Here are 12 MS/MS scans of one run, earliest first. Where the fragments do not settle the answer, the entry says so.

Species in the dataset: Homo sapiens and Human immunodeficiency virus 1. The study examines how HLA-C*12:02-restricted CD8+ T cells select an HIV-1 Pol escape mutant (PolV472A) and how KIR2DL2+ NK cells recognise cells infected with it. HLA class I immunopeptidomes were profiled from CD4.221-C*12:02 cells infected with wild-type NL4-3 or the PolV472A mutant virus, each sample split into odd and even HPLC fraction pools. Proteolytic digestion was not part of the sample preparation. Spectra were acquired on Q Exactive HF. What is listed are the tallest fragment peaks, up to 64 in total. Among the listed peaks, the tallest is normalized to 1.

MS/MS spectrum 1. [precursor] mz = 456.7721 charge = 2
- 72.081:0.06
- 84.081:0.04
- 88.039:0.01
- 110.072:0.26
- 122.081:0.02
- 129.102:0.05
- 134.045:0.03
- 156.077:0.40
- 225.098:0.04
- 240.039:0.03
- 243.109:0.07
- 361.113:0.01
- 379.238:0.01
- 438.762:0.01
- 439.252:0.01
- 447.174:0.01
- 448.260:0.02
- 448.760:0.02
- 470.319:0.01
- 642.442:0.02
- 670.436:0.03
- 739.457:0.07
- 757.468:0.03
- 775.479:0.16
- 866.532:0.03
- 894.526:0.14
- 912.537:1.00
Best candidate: KGRKSLSH
How sure: highly likely, 90%
Organism: Homo sapiens
Precursor neutral mass: 911.530 Da
Interpreted peaks: y1 = 156.077, y2 = 243.109, b4 = 470.319, b6 = 670.436, b7 = 757.468, b7^2 = 379.238, y2-H2O = 225.098, b7-H2O = 739.457, a6 = 642.442, prec-NH3^2 = 448.260, prec = 912.537, imm. K-NH3 = 84.081, imm. H = 110.072

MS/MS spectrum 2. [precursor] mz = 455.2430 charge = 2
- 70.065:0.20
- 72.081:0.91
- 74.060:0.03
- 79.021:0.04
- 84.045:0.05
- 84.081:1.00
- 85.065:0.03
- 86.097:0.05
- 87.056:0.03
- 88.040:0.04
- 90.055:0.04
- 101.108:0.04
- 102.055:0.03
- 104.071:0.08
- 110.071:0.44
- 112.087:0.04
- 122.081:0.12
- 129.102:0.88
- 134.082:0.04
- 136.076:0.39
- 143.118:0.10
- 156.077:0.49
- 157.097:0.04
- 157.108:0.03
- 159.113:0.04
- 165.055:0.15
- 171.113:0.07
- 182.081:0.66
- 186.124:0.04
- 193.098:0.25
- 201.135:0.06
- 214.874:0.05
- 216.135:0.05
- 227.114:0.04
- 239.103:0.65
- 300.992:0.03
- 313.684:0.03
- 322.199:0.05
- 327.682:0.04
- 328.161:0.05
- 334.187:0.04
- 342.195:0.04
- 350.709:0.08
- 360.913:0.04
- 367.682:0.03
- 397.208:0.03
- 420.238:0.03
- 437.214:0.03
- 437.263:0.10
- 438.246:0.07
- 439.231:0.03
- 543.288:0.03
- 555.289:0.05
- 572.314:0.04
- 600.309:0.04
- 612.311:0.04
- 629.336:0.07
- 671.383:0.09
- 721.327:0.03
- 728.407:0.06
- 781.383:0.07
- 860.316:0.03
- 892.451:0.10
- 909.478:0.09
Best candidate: KSKGGNVGY
How sure: almost certain, 99%
Organism: Homo sapiens
Precursor neutral mass: 908.471 Da
Interpreted peaks: y1 = 182.081, y2 = 239.103, y8 = 781.383, b2 = 216.135, b6 = 572.314, b7 = 671.383, b8 = 728.407, b6-NH3 = 555.289, b7-NH3^2 = 327.682, a1 = 101.108, prec = 909.478, GGNV internal = 328.161, imm. V = 72.081, imm. K-NH3 = 84.081, imm. N = 87.056, imm. Y = 136.076

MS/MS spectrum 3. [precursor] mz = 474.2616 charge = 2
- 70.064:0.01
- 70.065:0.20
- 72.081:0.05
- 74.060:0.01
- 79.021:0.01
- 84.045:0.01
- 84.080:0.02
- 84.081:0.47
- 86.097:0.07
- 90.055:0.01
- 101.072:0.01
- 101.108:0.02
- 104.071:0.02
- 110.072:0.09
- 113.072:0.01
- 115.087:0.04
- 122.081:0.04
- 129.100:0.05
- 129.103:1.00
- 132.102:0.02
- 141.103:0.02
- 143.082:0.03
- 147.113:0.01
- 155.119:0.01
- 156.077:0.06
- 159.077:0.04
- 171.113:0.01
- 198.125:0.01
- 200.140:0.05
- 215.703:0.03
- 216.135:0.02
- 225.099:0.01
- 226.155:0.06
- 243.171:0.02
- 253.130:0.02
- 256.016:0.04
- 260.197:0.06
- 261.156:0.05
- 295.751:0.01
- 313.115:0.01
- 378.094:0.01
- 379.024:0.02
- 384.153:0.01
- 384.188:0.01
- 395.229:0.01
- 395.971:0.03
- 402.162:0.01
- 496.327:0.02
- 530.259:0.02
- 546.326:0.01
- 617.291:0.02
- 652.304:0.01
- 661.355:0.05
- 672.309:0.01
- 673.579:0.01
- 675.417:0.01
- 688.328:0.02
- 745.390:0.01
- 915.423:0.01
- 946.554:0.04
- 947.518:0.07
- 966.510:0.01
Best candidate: ASKDNTAKL
How sure: highly likely, 90%
Organism: Homo sapiens
Precursor neutral mass: 946.509 Da
Interpreted peaks: y1 = 132.102, y2 = 260.197, y5 = 546.326, y6 = 661.355, y7^2 = 395.229, b2 = 159.077, b6 = 617.291, b7 = 688.328, y2-NH3 = 243.171, b4-H2O = 384.188, prec = 947.518, imm. T = 74.060, imm. K-NH3 = 84.081, imm. L/I = 86.097, imm. K = 101.108

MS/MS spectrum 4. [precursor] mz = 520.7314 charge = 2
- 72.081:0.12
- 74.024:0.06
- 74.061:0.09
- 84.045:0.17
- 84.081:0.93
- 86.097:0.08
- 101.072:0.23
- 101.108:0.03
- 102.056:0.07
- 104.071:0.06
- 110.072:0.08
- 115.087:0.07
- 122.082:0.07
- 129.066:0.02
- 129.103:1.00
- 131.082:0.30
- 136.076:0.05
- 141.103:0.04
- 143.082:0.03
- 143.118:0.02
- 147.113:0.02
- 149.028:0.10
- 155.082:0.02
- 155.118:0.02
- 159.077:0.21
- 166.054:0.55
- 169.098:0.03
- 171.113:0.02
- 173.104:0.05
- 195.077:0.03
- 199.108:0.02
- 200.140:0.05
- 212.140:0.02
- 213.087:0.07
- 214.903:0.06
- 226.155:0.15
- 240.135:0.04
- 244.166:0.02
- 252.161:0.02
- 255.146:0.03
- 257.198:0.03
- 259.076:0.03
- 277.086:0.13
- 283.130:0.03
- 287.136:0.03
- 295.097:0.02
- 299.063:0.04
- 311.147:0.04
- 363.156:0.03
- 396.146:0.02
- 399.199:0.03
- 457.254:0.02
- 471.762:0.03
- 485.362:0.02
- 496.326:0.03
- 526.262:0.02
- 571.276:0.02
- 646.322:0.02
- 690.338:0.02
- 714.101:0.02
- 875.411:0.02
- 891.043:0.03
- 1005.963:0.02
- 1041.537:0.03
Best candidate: SAQKETTEM[Oxidation]
How sure: almost certain, 98%
Organism: Homo sapiens
Precursor neutral mass: 1039.448 Da
Interpreted peaks: y1 = 166.054, y2 = 295.097, y3 = 396.146, b2 = 159.077, b3 = 287.136, b8 = 875.411, y2-H2O = 277.086, y6-CH4SO = 690.338, b5-H2O = 526.262, a2 = 131.082, imm. T = 74.061, imm. E-H2O = 84.045, imm. K-NH3 = 84.081, imm. Q = 101.072, imm. K = 101.108, imm. E = 102.056

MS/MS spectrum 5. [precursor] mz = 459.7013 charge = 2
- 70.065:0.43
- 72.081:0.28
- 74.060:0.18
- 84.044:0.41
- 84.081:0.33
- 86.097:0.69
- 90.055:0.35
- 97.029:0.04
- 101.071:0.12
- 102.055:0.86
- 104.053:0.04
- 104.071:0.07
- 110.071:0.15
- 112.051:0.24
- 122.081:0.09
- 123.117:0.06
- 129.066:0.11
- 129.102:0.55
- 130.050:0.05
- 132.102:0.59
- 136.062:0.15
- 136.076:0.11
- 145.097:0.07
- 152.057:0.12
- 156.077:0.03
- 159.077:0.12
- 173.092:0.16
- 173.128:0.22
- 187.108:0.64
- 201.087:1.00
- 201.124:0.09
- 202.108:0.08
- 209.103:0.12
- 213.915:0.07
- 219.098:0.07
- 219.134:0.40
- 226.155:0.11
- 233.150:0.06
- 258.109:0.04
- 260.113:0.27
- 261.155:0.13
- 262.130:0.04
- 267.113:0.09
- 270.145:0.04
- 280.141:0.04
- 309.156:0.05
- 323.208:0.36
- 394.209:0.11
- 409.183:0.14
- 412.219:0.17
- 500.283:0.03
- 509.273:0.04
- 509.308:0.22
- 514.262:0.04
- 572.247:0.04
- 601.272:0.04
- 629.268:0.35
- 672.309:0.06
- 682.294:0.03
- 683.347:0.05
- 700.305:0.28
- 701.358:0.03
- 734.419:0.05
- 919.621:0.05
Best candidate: HAAEYGAEA
How sure: almost certain, 99%
Organism: Bos taurus
Precursor neutral mass: 917.388 Da
Interpreted peaks: y1 = 90.055, y2 = 219.098, b2 = 209.103, b3 = 280.141, b4 = 409.183, b5 = 572.247, b6 = 629.268, b7 = 700.305, y2-H2O = 201.087, b3-H2O = 262.130, b7-H2O = 682.294, a6 = 601.272, a7 = 672.309, GAE internal = 258.109, imm. E-H2O = 84.044, imm. E = 102.055, imm. H = 110.071, imm. Y = 136.076

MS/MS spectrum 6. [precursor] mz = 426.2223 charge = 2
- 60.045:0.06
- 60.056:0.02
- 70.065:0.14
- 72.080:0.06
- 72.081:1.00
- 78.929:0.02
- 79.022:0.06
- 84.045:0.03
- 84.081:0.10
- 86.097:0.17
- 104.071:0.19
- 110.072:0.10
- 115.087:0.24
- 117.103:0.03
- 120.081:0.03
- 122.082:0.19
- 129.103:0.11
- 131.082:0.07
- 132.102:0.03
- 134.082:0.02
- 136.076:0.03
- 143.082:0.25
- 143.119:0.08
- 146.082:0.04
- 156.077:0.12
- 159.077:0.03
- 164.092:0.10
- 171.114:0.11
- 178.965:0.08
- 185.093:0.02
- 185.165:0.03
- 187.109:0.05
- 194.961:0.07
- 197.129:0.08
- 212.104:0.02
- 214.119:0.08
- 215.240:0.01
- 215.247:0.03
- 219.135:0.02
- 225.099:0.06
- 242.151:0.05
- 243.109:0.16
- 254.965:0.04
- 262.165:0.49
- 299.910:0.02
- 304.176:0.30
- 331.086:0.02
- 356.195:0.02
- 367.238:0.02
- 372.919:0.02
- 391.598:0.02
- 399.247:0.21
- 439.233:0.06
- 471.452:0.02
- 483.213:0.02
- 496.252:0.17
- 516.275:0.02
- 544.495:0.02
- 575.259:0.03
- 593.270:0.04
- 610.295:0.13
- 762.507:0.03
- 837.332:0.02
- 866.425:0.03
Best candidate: AAVNGPVSH
How sure: almost certain, 99%
Organism: Homo sapiens
Precursor neutral mass: 850.430 Da
Interpreted peaks: y1 = 156.077, y2 = 243.109, y4 = 439.233, y5 = 496.252, y6 = 610.295, b2 = 143.082, b3 = 242.151, b4 = 356.195, y2-H2O = 225.099, y6-NH3 = 593.270, a2 = 115.087, AV-CO internal = 143.119, AV internal = 171.114, VS internal = 187.109, PV internal = 197.129, VN internal = 214.119, imm. S = 60.045, imm. P = 70.065, imm. V = 72.081, imm. H = 110.072

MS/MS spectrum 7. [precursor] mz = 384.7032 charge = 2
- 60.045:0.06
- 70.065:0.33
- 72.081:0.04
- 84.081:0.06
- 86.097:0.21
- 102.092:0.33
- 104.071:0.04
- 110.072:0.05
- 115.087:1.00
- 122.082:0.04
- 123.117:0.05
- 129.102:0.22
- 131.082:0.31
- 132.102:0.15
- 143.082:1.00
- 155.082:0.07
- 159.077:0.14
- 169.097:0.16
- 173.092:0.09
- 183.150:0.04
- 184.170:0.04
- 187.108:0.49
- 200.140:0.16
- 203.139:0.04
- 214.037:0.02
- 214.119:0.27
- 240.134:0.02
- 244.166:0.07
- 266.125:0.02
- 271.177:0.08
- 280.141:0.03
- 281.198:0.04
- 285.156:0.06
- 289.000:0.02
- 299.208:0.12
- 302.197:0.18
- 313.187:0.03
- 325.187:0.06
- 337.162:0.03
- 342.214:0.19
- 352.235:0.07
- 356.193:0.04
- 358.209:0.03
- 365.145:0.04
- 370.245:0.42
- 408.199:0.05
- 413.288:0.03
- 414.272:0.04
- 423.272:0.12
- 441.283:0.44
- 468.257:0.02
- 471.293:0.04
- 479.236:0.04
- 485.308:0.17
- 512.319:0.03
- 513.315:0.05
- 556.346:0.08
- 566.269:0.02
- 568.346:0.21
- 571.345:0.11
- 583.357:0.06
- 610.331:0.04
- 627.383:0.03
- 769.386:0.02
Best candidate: SAAAHGAAL
How sure: about even, 60%
Close rivals: TAQQHAI - less likely, 5%
Precursor neutral mass: 767.392 Da
Interpreted peaks for the leading candidate: y1 = 132.102, y2 = 203.139, y5 = 468.257, y7 = 610.331, b2 = 159.077, b7 = 566.269, y4-H2O = 313.187, a1 = 60.045, a2 = 131.082, imm. L/I = 86.097, imm. H = 110.072

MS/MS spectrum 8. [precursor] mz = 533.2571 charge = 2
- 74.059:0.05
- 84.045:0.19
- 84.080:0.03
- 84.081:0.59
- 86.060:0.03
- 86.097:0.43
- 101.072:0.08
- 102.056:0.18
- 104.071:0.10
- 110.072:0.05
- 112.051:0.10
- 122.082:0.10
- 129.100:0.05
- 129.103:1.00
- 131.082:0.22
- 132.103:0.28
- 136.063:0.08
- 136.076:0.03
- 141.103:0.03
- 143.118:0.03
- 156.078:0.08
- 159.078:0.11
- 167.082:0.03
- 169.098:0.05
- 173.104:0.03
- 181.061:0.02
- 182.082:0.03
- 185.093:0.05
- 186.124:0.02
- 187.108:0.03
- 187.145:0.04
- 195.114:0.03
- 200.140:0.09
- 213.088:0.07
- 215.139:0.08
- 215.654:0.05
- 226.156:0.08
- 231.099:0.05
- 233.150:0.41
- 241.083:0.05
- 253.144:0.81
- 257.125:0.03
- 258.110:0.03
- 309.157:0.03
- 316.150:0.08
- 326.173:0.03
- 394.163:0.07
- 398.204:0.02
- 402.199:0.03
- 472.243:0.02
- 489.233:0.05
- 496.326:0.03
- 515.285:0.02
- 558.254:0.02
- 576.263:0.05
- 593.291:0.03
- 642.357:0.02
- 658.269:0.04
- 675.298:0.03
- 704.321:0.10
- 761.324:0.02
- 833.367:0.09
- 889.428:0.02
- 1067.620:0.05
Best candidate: SAKDSSQETL
How sure: almost certain, 99%
Organism: Homo sapiens
Precursor neutral mass: 1064.500 Da
Interpreted peaks: y1 = 132.103, y2 = 233.150, b2 = 159.078, b4 = 402.199, b5 = 489.233, b6 = 576.263, b7 = 704.321, b8 = 833.367, y2-H2O = 215.139, y4-H2O = 472.243, y7-H2O = 761.324, y8-H2O = 889.428, b6-H2O = 558.254, a2 = 131.082, imm. T = 74.059, imm. E-H2O = 84.045, imm. K-NH3 = 84.081, imm. L/I = 86.097, imm. Q = 101.072, imm. E = 102.056

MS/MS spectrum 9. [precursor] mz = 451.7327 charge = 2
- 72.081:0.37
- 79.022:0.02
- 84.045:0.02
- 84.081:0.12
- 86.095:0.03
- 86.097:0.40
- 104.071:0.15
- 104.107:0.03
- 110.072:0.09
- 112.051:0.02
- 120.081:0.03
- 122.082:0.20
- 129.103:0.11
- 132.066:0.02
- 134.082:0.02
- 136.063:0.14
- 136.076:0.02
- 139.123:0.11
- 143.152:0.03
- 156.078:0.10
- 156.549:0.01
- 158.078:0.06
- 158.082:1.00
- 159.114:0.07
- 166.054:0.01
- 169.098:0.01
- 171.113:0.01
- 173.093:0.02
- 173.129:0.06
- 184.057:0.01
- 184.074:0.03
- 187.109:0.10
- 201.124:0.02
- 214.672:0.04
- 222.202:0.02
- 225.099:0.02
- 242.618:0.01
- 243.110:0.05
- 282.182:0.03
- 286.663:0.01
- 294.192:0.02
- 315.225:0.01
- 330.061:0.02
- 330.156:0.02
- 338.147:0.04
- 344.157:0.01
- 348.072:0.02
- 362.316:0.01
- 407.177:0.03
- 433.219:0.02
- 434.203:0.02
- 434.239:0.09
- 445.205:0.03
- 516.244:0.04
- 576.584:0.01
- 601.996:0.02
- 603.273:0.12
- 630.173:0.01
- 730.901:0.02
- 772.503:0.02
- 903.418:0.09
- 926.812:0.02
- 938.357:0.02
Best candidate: VSISATTSH
How sure: almost certain, 99%
Organism: Homo sapiens
Precursor neutral mass: 901.451 Da
Interpreted peaks: y1 = 156.078, y2 = 243.110, y3 = 344.157, y4 = 445.205, y5 = 516.244, y6 = 603.273, b2 = 187.109, y2-H2O = 225.099, b2-H2O = 169.098, b3-H2O = 282.182, a2 = 159.114, imm. V = 72.081, imm. L/I = 86.097, imm. H = 110.072

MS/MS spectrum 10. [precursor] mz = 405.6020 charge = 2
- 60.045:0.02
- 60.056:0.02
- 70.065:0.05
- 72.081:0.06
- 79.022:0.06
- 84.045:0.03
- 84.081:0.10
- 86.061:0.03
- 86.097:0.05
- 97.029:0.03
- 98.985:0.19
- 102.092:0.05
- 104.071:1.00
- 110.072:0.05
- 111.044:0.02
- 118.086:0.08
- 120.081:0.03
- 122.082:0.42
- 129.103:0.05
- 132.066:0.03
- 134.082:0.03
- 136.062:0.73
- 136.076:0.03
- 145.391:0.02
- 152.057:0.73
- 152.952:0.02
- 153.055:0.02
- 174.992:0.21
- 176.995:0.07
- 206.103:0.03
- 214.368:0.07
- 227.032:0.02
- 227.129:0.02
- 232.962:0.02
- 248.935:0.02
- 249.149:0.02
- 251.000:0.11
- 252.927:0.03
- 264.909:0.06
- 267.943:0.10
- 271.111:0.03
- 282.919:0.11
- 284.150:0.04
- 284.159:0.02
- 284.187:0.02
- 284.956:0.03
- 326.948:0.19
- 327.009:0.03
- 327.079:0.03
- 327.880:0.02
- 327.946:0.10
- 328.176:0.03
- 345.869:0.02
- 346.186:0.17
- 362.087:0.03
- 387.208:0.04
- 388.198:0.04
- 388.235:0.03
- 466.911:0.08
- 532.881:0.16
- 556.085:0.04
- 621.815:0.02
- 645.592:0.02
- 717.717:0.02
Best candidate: unknown
Precursor neutral mass: 809.189 Da

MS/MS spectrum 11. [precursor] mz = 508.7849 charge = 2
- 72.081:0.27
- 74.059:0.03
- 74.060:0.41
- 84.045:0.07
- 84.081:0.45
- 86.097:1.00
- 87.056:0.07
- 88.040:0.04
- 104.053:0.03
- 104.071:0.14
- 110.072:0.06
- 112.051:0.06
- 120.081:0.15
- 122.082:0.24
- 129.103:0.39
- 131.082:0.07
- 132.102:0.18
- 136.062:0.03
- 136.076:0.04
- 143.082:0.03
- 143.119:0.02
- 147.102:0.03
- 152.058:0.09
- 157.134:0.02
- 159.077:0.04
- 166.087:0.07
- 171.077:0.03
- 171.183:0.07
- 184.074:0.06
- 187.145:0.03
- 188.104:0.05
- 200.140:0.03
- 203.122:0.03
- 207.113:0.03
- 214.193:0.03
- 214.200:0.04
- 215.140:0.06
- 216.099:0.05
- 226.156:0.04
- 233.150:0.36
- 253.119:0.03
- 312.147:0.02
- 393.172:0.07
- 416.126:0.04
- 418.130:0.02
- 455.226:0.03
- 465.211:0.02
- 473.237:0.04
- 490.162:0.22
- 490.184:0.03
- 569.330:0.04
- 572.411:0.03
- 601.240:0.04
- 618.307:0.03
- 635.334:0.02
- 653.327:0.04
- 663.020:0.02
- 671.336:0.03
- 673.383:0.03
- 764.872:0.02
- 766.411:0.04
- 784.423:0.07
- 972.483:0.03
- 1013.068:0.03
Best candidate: NTKEPTLTL
How sure: highly likely, 90%
Precursor neutral mass: 1015.555 Da
Interpreted peaks: y1 = 132.102, y2 = 233.150, y6 = 673.383, b2 = 216.099, b4 = 473.237, b6 = 671.336, b7 = 784.423, y2-H2O = 215.140, b4-H2O = 455.226, b6-H2O = 653.327, b7-H2O = 766.411, a1 = 87.056, a2 = 188.104, imm. T = 74.060, imm. E-H2O = 84.045, imm. K-NH3 = 84.081, imm. L/I = 86.097

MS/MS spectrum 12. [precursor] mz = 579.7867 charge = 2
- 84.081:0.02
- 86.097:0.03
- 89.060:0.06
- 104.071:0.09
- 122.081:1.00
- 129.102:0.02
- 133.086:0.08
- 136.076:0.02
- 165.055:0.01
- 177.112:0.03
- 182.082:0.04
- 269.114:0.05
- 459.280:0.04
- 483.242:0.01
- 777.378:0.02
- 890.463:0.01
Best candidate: KATDFDVLSY
How sure: highly likely, 90%
Organism: Homo sapiens
Precursor neutral mass: 1157.559 Da
Interpreted peaks: y1 = 182.082, y2 = 269.114, b7 = 777.378, b8 = 890.463, imm. K-NH3 = 84.081, imm. L/I = 86.097, imm. Y = 136.076